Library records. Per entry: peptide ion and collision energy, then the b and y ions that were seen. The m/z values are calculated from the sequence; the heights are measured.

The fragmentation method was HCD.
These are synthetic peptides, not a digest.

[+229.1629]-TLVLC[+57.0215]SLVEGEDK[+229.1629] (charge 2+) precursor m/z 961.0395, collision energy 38
331.218,57 [b_1]|376.276,100 [y_1]|444.302,90 [b_2]|491.303,24 [y_2]|543.370,92 [b_3]|620.345,6 [y_3]|656.454,38 [b_4]|677.367,45 [y_4]
806.409,26 [y_5]|816.485,18 [b_5]|903.517,19 [b_6]|905.478,19 [y_6]|1016.601,15 [b_7]|1018.562,8 [y_7]|1105.594,13 [y_8]|1115.670,12 [b_8]
1244.712,7 [b_9]|1265.625,14 [y_9]|1301.734,1 [b_10]|1378.708,13 [y_10]|1430.776,2 [b_11]|1477.777,6 [y_11]|1545.803,4 [b_12]|1590.861,2 [y_12]

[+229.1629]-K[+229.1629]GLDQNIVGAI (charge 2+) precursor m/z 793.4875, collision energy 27
132.102,2 [y_1]|203.139,3 [y_2]|260.160,2 [y_3]|359.229,5 [y_4]|500.813,3 [b_5(2+)]|557.835,38 [b_6(2+)]|587.428,2 [b_1]|614.377,88 [b_7(2+)]
663.911,100 [b_8(2+)]|692.422,49 [b_9(2+)]|727.940,60 [b_10(2+)]|872.561,6 [b_4]|1000.619,1 [b_5]|1114.662,2 [b_6]|1227.746,3 [b_7]|1326.815,1 [b_8]

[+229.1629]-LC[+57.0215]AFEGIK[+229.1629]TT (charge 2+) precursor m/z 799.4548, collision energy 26
343.254,73 [b_1]|503.285,29 [b_2]|574.322,20 [b_3]|578.371,40 [y_3]|689.402,100 [b_8(2+)]|691.455,4 [y_4]|721.390,30 [b_4]|739.926,85 [b_9(2+)]
748.477,54 [y_5]|850.433,49 [b_5]|877.519,18 [y_6]|907.455,9 [b_6]|1020.539,19 [b_7]|1024.588,15 [y_7]|1095.625,11 [y_8]|1255.655,24 [y_9]

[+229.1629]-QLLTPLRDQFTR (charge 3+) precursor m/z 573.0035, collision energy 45
120.081,22 [immonium F]|175.119,62 [y_1]|276.167,8 [y_2]|358.229,100 [b_1]|411.714,1 [y_6(2+)]|423.235,7 [y_3]|471.313,94 [b_2]|516.783,6 [y_8(2+)]
526.345,2 [b_7(2+)]|551.294,47 [y_4]|583.858,10 [b_8(2+)]|584.397,40 [b_3]|623.849,3 [y_10(2+)]|647.888,4 [b_9(2+)]|666.321,16 [y_5]|680.391,3 [y_11(2+)]
685.445,23 [b_4]|771.946,1 [b_11(2+)]|895.581,2 [b_6]|1032.558,2 [y_8]|1359.774,2 [y_11]

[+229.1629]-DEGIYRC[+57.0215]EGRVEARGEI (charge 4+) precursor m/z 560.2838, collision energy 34
132.102,2 [y_1]|345.197,5 [b_1]|474.240,4 [b_2]|482.258,2 [b_6(2+)]|489.240,5 [b_10(3+)]|493.773,14 [y_9(2+)]|531.261,9 [b_3]|532.263,100 [y_13(3+)]
545.304,3 [y_5]|558.294,1 [y_10(2+)]|562.274,1 [b_7(2+)]|565.277,3 [b_12(3+)]|588.956,6 [b_13(3+)]|626.795,7 [b_8(2+)]|631.979,5 [y_16(3+)]|638.309,3 [y_11(2+)]
644.345,3 [b_4]|655.306,1 [b_9(2+)]|674.347,2 [y_6]|773.415,1 [y_7]

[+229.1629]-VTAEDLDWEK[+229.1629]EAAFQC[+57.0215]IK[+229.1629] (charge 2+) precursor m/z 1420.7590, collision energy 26
329.239,10 [b_1]|376.276,39 [y_1]|489.360,9 [y_2]|501.323,8 [b_3]|630.366,14 [b_4]|649.390,22 [y_3]|745.393,56 [b_5]|777.449,35 [y_4]
858.477,12 [b_6]|924.517,20 [y_5]|934.511,76 [y_11(2+)]|973.504,100 [b_7]|995.555,21 [y_6]|1048.566,75 [y_13(2+)]|1066.592,28 [y_7]|1096.567,10 [b_15(2+)]
1106.080,17 [y_14(2+)]|1159.583,11 [b_8]|1195.634,17 [y_8]|1206.120,13 [y_16(2+)]|1233.125,25 [b_17(2+)]|1256.643,23 [y_17(2+)]|1288.626,30 [b_9]|1552.892,33 [y_9]
1868.014,38 [y_11]|1917.001,11 [b_13]

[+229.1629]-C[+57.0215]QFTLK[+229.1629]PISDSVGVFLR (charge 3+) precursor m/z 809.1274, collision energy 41
175.119,65 [y_1]|288.203,9 [y_2]|390.201,40 [b_1]|435.271,8 [y_3]|490.264,16 [y_9(2+)]|518.259,38 [b_2]|534.340,4 [y_4]|591.361,12 [y_5]
618.862,72 [b_6(2+)]|665.328,28 [b_3]|667.389,3 [b_7(2+)]|690.430,8 [y_6]|723.931,10 [b_8(2+)]|766.376,42 [b_4]|773.961,11 [y_12(2+)]|777.462,100 [y_7]
824.960,32 [b_10(2+)]|868.476,20 [b_11(2+)]|879.460,27 [b_5]|881.027,5 [y_14(2+)]|892.489,7 [y_8]|918.010,9 [b_12(2+)]|946.521,32 [b_13(2+)]|954.561,6 [y_15(2+)]
979.521,26 [y_9]|996.055,8 [b_14(2+)]|1092.605,8 [y_10]|1126.132,5 [b_16(2+)]|1189.658,91 [y_11]|1236.718,4 [b_6]|1546.915,4 [y_12]

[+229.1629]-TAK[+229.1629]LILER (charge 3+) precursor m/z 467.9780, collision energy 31
175.119,56 [y_1]|304.162,2 [y_2]|331.218,4 [b_1]|380.260,12 [b_3(2+)]|402.255,2 [b_2]|417.246,4 [y_3]|436.802,35 [b_4(2+)]|493.344,61 [b_5(2+)]
500.839,3 [y_6(2+)]|530.330,5 [y_4]|536.358,13 [y_7(2+)]|549.886,50 [b_6(2+)]|614.407,100 [b_7(2+)]|643.414,4 [y_5]

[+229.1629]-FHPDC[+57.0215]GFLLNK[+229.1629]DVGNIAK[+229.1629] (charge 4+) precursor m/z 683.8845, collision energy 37
257.652,5 [b_2(2+)]|363.692,48 [b_4(2+)]|376.276,39 [y_1]|377.239,33 [b_1]|443.708,19 [b_5(2+)]|447.313,70 [y_2]|472.218,72 [b_6(2+)]|473.282,2 [y_7(2+)]
514.298,100 [b_2]|545.753,55 [b_7(2+)]|560.397,14 [y_3]|602.295,17 [b_8(2+)]|635.003,9 [b_12(3+)]|651.911,18 [y_8(2+)]|658.837,4 [b_9(2+)]|674.440,9 [y_4]
708.932,44 [y_9(2+)]|726.377,13 [b_4]|731.461,32 [y_5]|765.474,57 [y_10(2+)]|822.016,32 [y_11(2+)]|830.530,10 [y_6]|895.551,10 [y_12(2+)]|924.061,12 [y_13(2+)]
943.429,7 [b_6]|945.557,6 [y_7]|952.000,3 [b_12(2+)]|1004.077,9 [y_14(2+)]|1061.590,3 [y_15(2+)]|1087.067,4 [b_15(2+)]|1090.498,6 [b_7]|1203.582,4 [b_8]

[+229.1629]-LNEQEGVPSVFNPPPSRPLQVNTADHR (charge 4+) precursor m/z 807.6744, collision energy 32
175.119,10 [y_1]|312.178,60 [y_2]|343.254,2 [b_1]|457.297,5 [b_2]|529.950,6 [y_14(3+)]|562.301,15 [y_15(3+)]|586.340,7 [b_3]|713.333,1 [y_6]
714.398,10 [b_4]|743.722,5 [y_20(3+)]|745.895,9 [y_13(2+)]|794.421,31 [y_14(2+)]|842.948,100 [y_15(2+)]|843.441,91 [b_5]|899.969,26 [y_16(2+)]|900.462,73 [b_6]
962.481,1 [y_26(3+)]|973.503,22 [y_17(2+)]|999.531,78 [b_7]|1023.037,3 [y_18(2+)]|1066.553,5 [y_19(2+)]|1115.080,34 [y_20(2+)]|1150.596,2 [y_10]|1183.616,3 [b_9]
1282.684,3 [b_10]|1429.752,1 [b_11]|1543.795,2 [b_12]

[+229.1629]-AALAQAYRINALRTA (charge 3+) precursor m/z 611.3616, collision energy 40
191.103,20 [y_2]|301.207,29 [b_1]|347.204,11 [y_3]|372.244,55 [b_2]|457.780,4 [y_8(2+)]|460.288,13 [y_4]|485.328,100 [b_3]|531.325,17 [y_5]
537.817,21 [b_8(2+)]|539.312,5 [y_9(2+)]|556.366,84 [b_4]|574.830,4 [y_10(2+)]|594.359,6 [b_9(2+)]|638.860,7 [y_11(2+)]|645.368,41 [y_6]|651.380,53 [b_10(2+)]
674.378,6 [y_12(2+)]|684.424,47 [b_5]|686.899,38 [b_11(2+)]|730.920,13 [y_13(2+)]|743.441,23 [b_12(2+)]|755.461,31 [b_6]|758.452,39 [y_7]|766.439,18 [y_14(2+)]
918.525,5 [b_7]

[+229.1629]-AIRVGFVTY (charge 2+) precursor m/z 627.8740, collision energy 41
182.081,96 [y_1]|283.129,100 [y_2]|301.207,62 [b_1]|363.745,31 [b_5(2+)]|414.291,62 [b_2]|437.279,77 [b_6(2+)]|486.813,42 [b_7(2+)]|537.337,35 [b_8(2+)]
570.393,12 [b_3]|726.482,15 [b_5]|841.457,15 [y_7]|873.551,58 [b_6]|954.541,27 [y_8]|972.619,12 [b_7]

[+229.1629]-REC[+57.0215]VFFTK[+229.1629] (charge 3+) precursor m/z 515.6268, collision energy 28
193.639,5 [b_1(2+)]|239.165,5 [y_2(2+)]|258.161,17 [b_2(2+)]|312.700,10 [y_3(2+)]|338.176,27 [b_3(2+)]|376.276,33 [y_1]|386.234,3 [y_4(2+)]|387.710,22 [b_4(2+)]
461.244,81 [b_5(2+)]|477.323,100 [y_2]|534.779,58 [b_6(2+)]|585.302,14 [b_7(2+)]|624.392,59 [y_3]|771.460,27 [y_4]|774.413,5 [b_4]|870.529,4 [y_5]
921.481,6 [b_5]|1030.559,3 [y_6]